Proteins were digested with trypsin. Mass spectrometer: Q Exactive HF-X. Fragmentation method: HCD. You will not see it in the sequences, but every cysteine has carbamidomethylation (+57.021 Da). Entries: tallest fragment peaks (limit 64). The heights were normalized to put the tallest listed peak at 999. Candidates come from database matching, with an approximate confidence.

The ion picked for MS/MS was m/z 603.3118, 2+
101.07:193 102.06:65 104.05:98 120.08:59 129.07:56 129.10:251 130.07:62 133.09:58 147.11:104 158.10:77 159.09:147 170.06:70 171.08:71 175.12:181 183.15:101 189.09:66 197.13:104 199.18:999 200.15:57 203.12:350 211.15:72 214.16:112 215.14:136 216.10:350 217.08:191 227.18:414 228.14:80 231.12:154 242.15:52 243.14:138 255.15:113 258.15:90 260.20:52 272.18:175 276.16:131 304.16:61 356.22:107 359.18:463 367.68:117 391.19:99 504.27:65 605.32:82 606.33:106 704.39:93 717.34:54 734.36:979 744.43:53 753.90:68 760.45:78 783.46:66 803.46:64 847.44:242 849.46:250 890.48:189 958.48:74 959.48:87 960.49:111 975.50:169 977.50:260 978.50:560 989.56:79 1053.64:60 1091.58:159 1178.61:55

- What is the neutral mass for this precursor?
  From (m/z − 1.00728) × 2 we get 1204.609 Da.

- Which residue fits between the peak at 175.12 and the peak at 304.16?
  The distance between the peaks is 129.04, which fits the residue mass of glutamate (E), 129.04.

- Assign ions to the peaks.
  * 175.12 = y1
* 304.16 = y2
* 734.36 = y6
* 367.68 = y6^2
* 847.44 = y7
* 975.50 = y8
* 231.12 = b2
* 359.18 = b3
* 958.48 = y8-NH3
* 203.12 = a2
* 101.07 = imm Q
* 102.06 = imm E
* 104.05 = imm M
* 120.08 = imm F
* 959.48 = y8-NH3 13C

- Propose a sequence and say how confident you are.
  MVQLPGFEER
Match confidence: 99%
Further peaks fit a co-eluting peptide: LLELETLDEK/2 at m/z 601.84, with y1 147.11, b2 227.18, y2 276.16, b3 356.22, y3 391.19, y4 504.27, y5 605.32